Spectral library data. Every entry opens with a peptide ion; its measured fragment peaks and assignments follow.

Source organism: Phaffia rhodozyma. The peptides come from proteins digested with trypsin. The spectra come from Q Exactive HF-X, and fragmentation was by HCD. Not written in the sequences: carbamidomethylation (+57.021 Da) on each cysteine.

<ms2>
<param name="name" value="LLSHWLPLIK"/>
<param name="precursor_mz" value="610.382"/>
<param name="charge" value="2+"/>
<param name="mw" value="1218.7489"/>
<data>
  <ion mz="355.070" intensity="999"/>
  <ion mz="470.333" intensity="429" ann="y(4)"/>
  <ion mz="147.113" intensity="338" ann="y(1)"/>
  <ion mz="750.429" intensity="302" ann="b(6)"/>
  <ion mz="199.180" intensity="280" ann="a(2)"/>
  <ion mz="497.297" intensity="266" ann="y(8)^2"/>
  <ion mz="769.497" intensity="262" ann="y(6)"/>
  <ion mz="239.095" intensity="231"/>
  <ion mz="453.781" intensity="227" ann="y(7)^2"/>
  <ion mz="260.197" intensity="211" ann="y(2)"/>
  <ion mz="299.061" intensity="210"/>
  <ion mz="225.098" intensity="209" ann="internal SH"/>
  <ion mz="637.345" intensity="199" ann="b(5)"/>
  <ion mz="960.568" intensity="189" ann="b(8)"/>
  <ion mz="130.086" intensity="188" ann="y(1)-NH3"/>
  <ion mz="184.073" intensity="183"/>
  <ion mz="129.102" intensity="182" ann="y(1)-H2O"/>
  <ion mz="993.587" intensity="161" ann="y(8)"/>
  <ion mz="583.417" intensity="127" ann="y(5)"/>
  <ion mz="524.262" intensity="113" ann="internal LSHW"/>
  <ion mz="227.175" intensity="113" ann="b(2)"/>
  <ion mz="110.072" intensity="112" ann="Imm-H"/>
  <ion mz="847.483" intensity="112" ann="b(7)"/>
  <ion mz="285.009" intensity="104"/>
  <ion mz="411.177" intensity="100" ann="internal SHW"/>
  <ion mz="211.144" intensity="89" ann="internal LP"/>
  <ion mz="373.080" intensity="88"/>
  <ion mz="553.839" intensity="86" ann="y(9)^2"/>
  <ion mz="424.244" intensity="81" ann="b(7)^2"/>
  <ion mz="418.994" intensity="80"/>
  <ion mz="415.036" intensity="75"/>
  <ion mz="734.398" intensity="74"/>
  <ion mz="451.266" intensity="67" ann="b(4)"/>
  <ion mz="324.228" intensity="63" ann="internal LPL"/>
  <ion mz="120.081" intensity="61"/>
  <ion mz="197.103" intensity="59" ann="internal SH-CO"/>
  <ion mz="167.055" intensity="59"/>
  <ion mz="423.271" intensity="58" ann="a(4)"/>
  <ion mz="228.134" intensity="58"/>
  <ion mz="906.557" intensity="55" ann="y(7)"/>
  <ion mz="272.172" intensity="50"/>
  <ion mz="324.145" intensity="46" ann="internal HW"/>
  <ion mz="183.149" intensity="43" ann="internal LP-CO"/>
  <ion mz="722.433" intensity="42" ann="a(6)"/>
  <ion mz="221.084" intensity="41"/>
  <ion mz="824.463" intensity="40"/>
  <ion mz="201.123" intensity="39" ann="internal LS"/>
  <ion mz="488.292" intensity="39" ann="y(8)-H2O^2"/>
  <ion mz="173.128" intensity="37" ann="internal LS-CO"/>
  <ion mz="732.417" intensity="36" ann="b(6)-H2O"/>
  <ion mz="242.186" intensity="36" ann="y(2)-H2O"/>
  <ion mz="437.229" intensity="34" ann="internal HWL"/>
  <ion mz="338.182" intensity="34" ann="internal LSH"/>
  <ion mz="410.247" intensity="33"/>
  <ion mz="367.703" intensity="33"/>
  <ion mz="433.255" intensity="33" ann="b(4)-H2O"/>
  <ion mz="136.076" intensity="32"/>
  <ion mz="1073.653" intensity="31" ann="b(9)"/>
  <ion mz="647.369" intensity="31"/>
  <ion mz="878.461" intensity="30"/>
  <ion mz="601.374" intensity="28" ann="prec-H2O^2"/>
  <ion mz="510.308" intensity="28" ann="internal WLPL"/>
  <ion mz="208.072" intensity="28"/>
  <ion mz="373.280" intensity="27" ann="y(3)"/>
  <ion mz="932.574" intensity="26" ann="a(8)"/>
  <ion mz="284.171" intensity="26"/>
  <ion mz="619.332" intensity="26" ann="b(5)-H2O"/>
  <ion mz="284.197" intensity="25"/>
  <ion mz="623.393" intensity="25"/>
  <ion mz="489.055" intensity="24"/>
  <ion mz="375.718" intensity="23" ann="b(6)^2"/>
  <ion mz="179.093" intensity="23"/>
  <ion mz="405.261" intensity="21"/>
  <ion mz="296.197" intensity="20" ann="b(3)-H2O"/>
  <ion mz="217.082" intensity="20"/>
  <ion mz="361.721" intensity="20"/>
  <ion mz="183.113" intensity="20" ann="internal LS-H2O"/>
  <ion mz="991.541" intensity="20"/>
  <ion mz="344.976" intensity="20"/>
  <ion mz="200.139" intensity="20"/>
  <ion mz="281.050" intensity="20"/>
  <ion mz="159.092" intensity="20" ann="Imm-W"/>
  <ion mz="819.491" intensity="20" ann="a(7)"/>
  <ion mz="565.406" intensity="20"/>
  <ion mz="760.451" intensity="20"/>
  <ion mz="592.323" intensity="19"/>
  <ion mz="400.984" intensity="19"/>
  <ion mz="496.266" intensity="19"/>
  <ion mz="211.108" intensity="19"/>
  <ion mz="942.552" intensity="19" ann="b(8)-H2O"/>
  <ion mz="300.171" intensity="18" ann="internal WL"/>
  <ion mz="466.788" intensity="18"/>
  <ion mz="427.279" intensity="18"/>
  <ion mz="314.207" intensity="18" ann="b(3)"/>
  <ion mz="818.493" intensity="18"/>
  <ion mz="348.168" intensity="17"/>
  <ion mz="207.088" intensity="17" ann="internal SH-H2O"/>
  <ion mz="149.045" intensity="16"/>
  <ion mz="320.171" intensity="16" ann="internal LSH-H2O"/>
  <ion mz="175.119" intensity="16"/>
</data>
</ms2>
Assignment confidence: 99%

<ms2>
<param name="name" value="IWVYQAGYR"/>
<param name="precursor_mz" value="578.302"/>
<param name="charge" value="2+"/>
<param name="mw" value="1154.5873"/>
<data>
  <ion mz="157.134" intensity="999"/>
  <ion mz="856.431" intensity="944" ann="y(7)"/>
  <ion mz="185.128" intensity="919"/>
  <ion mz="742.428" intensity="772"/>
  <ion mz="970.539" intensity="696"/>
  <ion mz="841.496" intensity="631"/>
  <ion mz="757.362" intensity="622" ann="y(6)"/>
  <ion mz="314.171" intensity="537"/>
  <ion mz="141.102" intensity="528"/>
  <ion mz="300.171" intensity="521" ann="b(2)"/>
  <ion mz="401.214" intensity="519"/>
  <ion mz="643.359" intensity="508"/>
  <ion mz="741.425" intensity="468"/>
  <ion mz="642.356" intensity="428"/>
  <ion mz="272.175" intensity="330" ann="a(2)"/>
  <ion mz="175.119" intensity="303" ann="y(1)"/>
  <ion mz="514.298" intensity="233"/>
  <ion mz="136.076" intensity="229" ann="Imm-Y"/>
  <ion mz="356.070" intensity="221"/>
  <ion mz="840.493" intensity="216"/>
  <ion mz="130.050" intensity="207"/>
  <ion mz="739.445" intensity="201"/>
  <ion mz="285.155" intensity="195"/>
  <ion mz="147.076" intensity="185"/>
  <ion mz="594.299" intensity="180" ann="y(5)"/>
  <ion mz="413.240" intensity="165"/>
  <ion mz="1042.511" intensity="162" ann="y(8)"/>
  <ion mz="129.102" intensity="159"/>
  <ion mz="228.134" intensity="158"/>
  <ion mz="201.123" intensity="156"/>
  <ion mz="969.538" intensity="155"/>
  <ion mz="120.081" intensity="148"/>
  <ion mz="384.187" intensity="147"/>
  <ion mz="355.069" intensity="139"/>
  <ion mz="159.092" intensity="131" ann="Imm-W"/>
  <ion mz="239.095" intensity="129"/>
  <ion mz="229.118" intensity="125"/>
  <ion mz="187.087" intensity="121"/>
  <ion mz="221.128" intensity="115"/>
  <ion mz="466.241" intensity="115" ann="y(4)"/>
  <ion mz="118.069" intensity="110"/>
  <ion mz="243.134" intensity="99"/>
  <ion mz="341.218" intensity="98"/>
  <ion mz="428.105" intensity="88"/>
  <ion mz="952.529" intensity="83"/>
  <ion mz="183.113" intensity="82"/>
  <ion mz="698.069" intensity="80"/>
  <ion mz="698.403" intensity="77"/>
  <ion mz="482.116" intensity="77"/>
  <ion mz="258.160" intensity="77"/>
  <ion mz="689.407" intensity="76"/>
  <ion mz="625.340" intensity="75"/>
  <ion mz="560.150" intensity="74"/>
  <ion mz="201.087" intensity="73"/>
  <ion mz="500.126" intensity="71"/>
  <ion mz="542.139" intensity="67"/>
  <ion mz="176.095" intensity="66"/>
  <ion mz="712.419" intensity="60"/>
  <ion mz="171.113" intensity="60"/>
  <ion mz="688.739" intensity="59"/>
  <ion mz="927.511" intensity="59"/>
  <ion mz="370.226" intensity="57"/>
  <ion mz="147.113" intensity="57"/>
  <ion mz="410.095" intensity="57"/>
  <ion mz="218.114" intensity="55"/>
  <ion mz="130.065" intensity="53"/>
  <ion mz="299.062" intensity="53"/>
  <ion mz="132.081" intensity="52"/>
  <ion mz="704.411" intensity="51"/>
  <ion mz="524.127" intensity="51"/>
  <ion mz="133.086" intensity="51"/>
  <ion mz="143.118" intensity="50"/>
  <ion mz="904.496" intensity="50"/>
  <ion mz="285.010" intensity="49"/>
  <ion mz="626.334" intensity="49"/>
  <ion mz="207.113" intensity="47"/>
  <ion mz="327.202" intensity="47"/>
  <ion mz="306.144" intensity="47"/>
  <ion mz="419.996" intensity="47"/>
  <ion mz="689.072" intensity="47"/>
  <ion mz="110.072" intensity="45"/>
  <ion mz="310.177" intensity="45"/>
  <ion mz="215.139" intensity="45"/>
  <ion mz="716.417" intensity="45"/>
  <ion mz="395.203" intensity="45" ann="y(3)"/>
  <ion mz="223.108" intensity="45"/>
  <ion mz="242.150" intensity="45"/>
  <ion mz="719.280" intensity="43"/>
  <ion mz="721.748" intensity="43"/>
  <ion mz="171.149" intensity="43"/>
  <ion mz="506.117" intensity="43"/>
  <ion mz="204.089" intensity="42"/>
  <ion mz="385.244" intensity="42"/>
  <ion mz="722.083" intensity="42"/>
  <ion mz="775.449" intensity="41"/>
  <ion mz="783.443" intensity="41"/>
  <ion mz="1177.861" intensity="40"/>
  <ion mz="567.186" intensity="40"/>
  <ion mz="512.127" intensity="40"/>
  <ion mz="233.165" intensity="40"/>
</data>
</ms2>
Assignment confidence: 99%

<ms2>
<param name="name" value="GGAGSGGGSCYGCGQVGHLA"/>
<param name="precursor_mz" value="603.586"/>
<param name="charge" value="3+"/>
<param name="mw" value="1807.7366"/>
<data>
  <ion mz="136.076" intensity="999" ann="Imm-Y"/>
  <ion mz="397.219" intensity="410" ann="y(4)"/>
  <ion mz="681.367" intensity="407" ann="y(7)"/>
  <ion mz="133.043" intensity="323" ann="Imm-C(cam)"/>
  <ion mz="898.419" intensity="310" ann="y(9)"/>
  <ion mz="496.288" intensity="271" ann="y(5)"/>
  <ion mz="195.088" intensity="234" ann="internal GH"/>
  <ion mz="730.256" intensity="202" ann="b(10)-H2O"/>
  <ion mz="186.087" intensity="183" ann="b(3)"/>
  <ion mz="308.171" intensity="157" ann="internal GHL"/>
  <ion mz="748.268" intensity="150" ann="b(10)"/>
  <ion mz="841.399" intensity="149" ann="y(8)"/>
  <ion mz="340.198" intensity="145" ann="y(3)"/>
  <ion mz="294.156" intensity="143" ann="internal VGH"/>
  <ion mz="592.320" intensity="124"/>
  <ion mz="218.059" intensity="105" ann="internal GC"/>
  <ion mz="479.236" intensity="101"/>
  <ion mz="330.141" intensity="100" ann="b(5)"/>
  <ion mz="312.130" intensity="95" ann="b(5)-H2O"/>
  <ion mz="407.240" intensity="94" ann="internal VGHL"/>
  <ion mz="141.066" intensity="94"/>
  <ion mz="369.151" intensity="89" ann="b(6)-H2O"/>
  <ion mz="1061.482" intensity="86" ann="y(10)"/>
  <ion mz="243.109" intensity="85" ann="b(4)"/>
  <ion mz="570.226" intensity="81" ann="b(9)-H2O"/>
  <ion mz="110.071" intensity="81" ann="Imm-H"/>
  <ion mz="809.372" intensity="78"/>
  <ion mz="362.181" intensity="74"/>
  <ion mz="639.262" intensity="74"/>
  <ion mz="712.245" intensity="73"/>
  <ion mz="483.195" intensity="71" ann="b(8)-H2O"/>
  <ion mz="116.017" intensity="71"/>
  <ion mz="950.343" intensity="71" ann="b(12)-H2O"/>
  <ion mz="426.173" intensity="70" ann="b(7)-H2O"/>
  <ion mz="251.150" intensity="69" ann="internal HL"/>
  <ion mz="607.318" intensity="67" ann="y(6)-NH3"/>
  <ion mz="346.117" intensity="65" ann="internal CGQ"/>
  <ion mz="198.087" intensity="64"/>
  <ion mz="696.288" intensity="63"/>
  <ion mz="296.107" intensity="54"/>
  <ion mz="184.072" intensity="49"/>
  <ion mz="421.203" intensity="48" ann="y(8)^2"/>
  <ion mz="893.323" intensity="45" ann="b(11)-H2O"/>
  <ion mz="201.033" intensity="44"/>
  <ion mz="215.114" intensity="44" ann="a(4)"/>
  <ion mz="624.346" intensity="43" ann="y(6)"/>
  <ion mz="119.049" intensity="42"/>
  <ion mz="752.350" intensity="42"/>
  <ion mz="564.324" intensity="41"/>
  <ion mz="451.240" intensity="41"/>
  <ion mz="365.632" intensity="41"/>
  <ion mz="190.064" intensity="41" ann="internal GC-CO"/>
  <ion mz="605.264" intensity="40"/>
  <ion mz="115.050" intensity="40" ann="b(2)"/>
  <ion mz="968.351" intensity="40" ann="b(12)"/>
  <ion mz="587.252" intensity="39"/>
  <ion mz="552.214" intensity="39"/>
  <ion mz="203.139" intensity="39" ann="y(2)"/>
  <ion mz="145.061" intensity="39" ann="internal GS"/>
  <ion mz="657.255" intensity="38"/>
  <ion mz="379.208" intensity="37" ann="y(4)-H2O"/>
  <ion mz="381.122" intensity="37" ann="internal CYG"/>
  <ion mz="259.104" intensity="36" ann="internal GSGG"/>
  <ion mz="178.060" intensity="36"/>
  <ion mz="295.103" intensity="35"/>
  <ion mz="606.334" intensity="35"/>
  <ion mz="248.070" intensity="34" ann="internal SC"/>
  <ion mz="285.120" intensity="33"/>
  <ion mz="664.342" intensity="33" ann="y(7)-NH3"/>
  <ion mz="588.237" intensity="33" ann="b(9)"/>
  <ion mz="611.268" intensity="32"/>
  <ion mz="129.066" intensity="31" ann="internal GA"/>
  <ion mz="169.061" intensity="31"/>
  <ion mz="911.331" intensity="31" ann="b(11)"/>
  <ion mz="485.181" intensity="30"/>
  <ion mz="320.127" intensity="30"/>
  <ion mz="379.244" intensity="30"/>
  <ion mz="221.092" intensity="29" ann="internal YG"/>
  <ion mz="127.050" intensity="28" ann="internal GS-H2O"/>
  <ion mz="255.109" intensity="28"/>
  <ion mz="932.330" intensity="28"/>
  <ion mz="332.674" intensity="27" ann="y(7)-NH3^2"/>
  <ion mz="217.069" intensity="27"/>
  <ion mz="303.671" intensity="27"/>
  <ion mz="724.357" intensity="25"/>
  <ion mz="238.118" intensity="25"/>
  <ion mz="292.107" intensity="25"/>
  <ion mz="267.108" intensity="25"/>
  <ion mz="412.689" intensity="24" ann="y(8)-NH3^2"/>
  <ion mz="781.374" intensity="24"/>
  <ion mz="405.188" intensity="24"/>
  <ion mz="387.161" intensity="24" ann="b(6)"/>
  <ion mz="403.138" intensity="24" ann="internal GCGQ"/>
  <ion mz="881.398" intensity="23" ann="y(9)-NH3"/>
  <ion mz="410.664" intensity="23"/>
  <ion mz="167.093" intensity="23" ann="internal GH-CO"/>
  <ion mz="622.237" intensity="23"/>
  <ion mz="972.432" intensity="23"/>
  <ion mz="824.371" intensity="23" ann="y(8)-NH3"/>
  <ion mz="859.344" intensity="22"/>
</data>
</ms2>
Assignment confidence: 99%

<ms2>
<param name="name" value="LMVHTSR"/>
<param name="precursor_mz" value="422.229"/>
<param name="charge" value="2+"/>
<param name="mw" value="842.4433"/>
<data>
  <ion mz="599.326" intensity="999" ann="y(5)"/>
  <ion mz="500.257" intensity="920" ann="y(4)"/>
  <ion mz="217.137" intensity="755" ann="a(2)"/>
  <ion mz="169.134" intensity="708"/>
  <ion mz="250.632" intensity="618" ann="y(4)^2"/>
  <ion mz="363.198" intensity="483" ann="y(3)"/>
  <ion mz="245.132" intensity="463" ann="b(2)"/>
  <ion mz="300.167" intensity="440" ann="y(5)^2"/>
  <ion mz="730.366" intensity="303" ann="y(6)"/>
  <ion mz="365.687" intensity="298" ann="y(6)^2"/>
  <ion mz="442.277" intensity="295"/>
  <ion mz="110.072" intensity="249" ann="Imm-H"/>
  <ion mz="175.119" intensity="234" ann="y(1)"/>
  <ion mz="241.627" intensity="197" ann="y(4)-H2O^2"/>
  <ion mz="291.161" intensity="154" ann="y(5)-H2O^2"/>
  <ion mz="129.102" intensity="148"/>
  <ion mz="197.128" intensity="148"/>
  <ion mz="203.121" intensity="148" ann="internal MV-CO"/>
  <ion mz="237.134" intensity="141" ann="internal VH"/>
  <ion mz="393.234" intensity="130"/>
  <ion mz="147.113" intensity="91"/>
  <ion mz="262.152" intensity="88" ann="y(2)"/>
  <ion mz="482.247" intensity="81" ann="y(4)-H2O"/>
  <ion mz="656.372" intensity="76"/>
  <ion mz="210.025" intensity="75"/>
  <ion mz="116.071" intensity="69"/>
  <ion mz="189.087" intensity="68" ann="internal TS"/>
  <ion mz="364.723" intensity="64"/>
  <ion mz="529.347" intensity="63"/>
  <ion mz="115.050" intensity="61"/>
  <ion mz="130.086" intensity="60"/>
  <ion mz="166.061" intensity="57"/>
  <ion mz="161.092" intensity="56" ann="internal TS-CO"/>
  <ion mz="187.144" intensity="55"/>
  <ion mz="307.163" intensity="55"/>
  <ion mz="239.114" intensity="51" ann="internal HT"/>
  <ion mz="557.302" intensity="49"/>
  <ion mz="439.844" intensity="49"/>
  <ion mz="413.224" intensity="47" ann="prec-H2O^2"/>
  <ion mz="143.082" intensity="47"/>
  <ion mz="483.232" intensity="46" ann="y(4)-NH3"/>
  <ion mz="581.311" intensity="46" ann="y(5)-H2O"/>
  <ion mz="186.088" intensity="44"/>
  <ion mz="365.213" intensity="43"/>
  <ion mz="246.156" intensity="42"/>
  <ion mz="359.239" intensity="42"/>
  <ion mz="586.346" intensity="41"/>
  <ion mz="129.066" intensity="41"/>
  <ion mz="582.303" intensity="41" ann="b(5)"/>
  <ion mz="225.123" intensity="38"/>
  <ion mz="368.229" intensity="38"/>
  <ion mz="345.188" intensity="38" ann="y(3)-H2O"/>
  <ion mz="332.229" intensity="37"/>
  <ion mz="549.287" intensity="37"/>
  <ion mz="306.160" intensity="36"/>
  <ion mz="231.116" intensity="36" ann="internal MV"/>
  <ion mz="141.102" intensity="35"/>
  <ion mz="613.285" intensity="35"/>
  <ion mz="155.118" intensity="34"/>
  <ion mz="356.681" intensity="33" ann="y(6)-H2O^2"/>
  <ion mz="136.076" intensity="33"/>
  <ion mz="209.140" intensity="32" ann="internal VH-CO"/>
  <ion mz="221.642" intensity="32"/>
  <ion mz="728.436" intensity="32"/>
  <ion mz="368.174" intensity="32" ann="internal MVH"/>
  <ion mz="173.129" intensity="31"/>
  <ion mz="389.250" intensity="31"/>
  <ion mz="216.951" intensity="31"/>
  <ion mz="618.365" intensity="30"/>
  <ion mz="120.081" intensity="30"/>
  <ion mz="414.234" intensity="30"/>
  <ion mz="338.182" intensity="30" ann="internal VHT"/>
  <ion mz="561.342" intensity="29"/>
  <ion mz="200.140" intensity="29"/>
  <ion mz="171.076" intensity="29" ann="internal TS-H2O"/>
  <ion mz="314.693" intensity="29"/>
  <ion mz="158.092" intensity="29" ann="y(1)-NH3"/>
  <ion mz="356.229" intensity="28"/>
  <ion mz="585.340" intensity="28"/>
  <ion mz="712.580" intensity="28"/>
  <ion mz="220.108" intensity="28"/>
  <ion mz="477.884" intensity="27"/>
  <ion mz="714.936" intensity="27"/>
  <ion mz="346.171" intensity="26" ann="y(3)-NH3"/>
  <ion mz="348.168" intensity="26"/>
  <ion mz="204.134" intensity="25"/>
  <ion mz="577.293" intensity="25"/>
  <ion mz="342.767" intensity="25"/>
  <ion mz="477.466" intensity="25"/>
  <ion mz="271.140" intensity="24"/>
  <ion mz="270.145" intensity="24"/>
  <ion mz="700.391" intensity="24"/>
  <ion mz="448.214" intensity="24"/>
  <ion mz="256.882" intensity="24"/>
  <ion mz="713.634" intensity="23"/>
  <ion mz="169.125" intensity="23"/>
  <ion mz="257.446" intensity="23"/>
  <ion mz="262.138" intensity="23"/>
  <ion mz="713.339" intensity="23" ann="y(6)-NH3"/>
  <ion mz="409.230" intensity="23"/>
</data>
</ms2>
Assignment confidence: 99%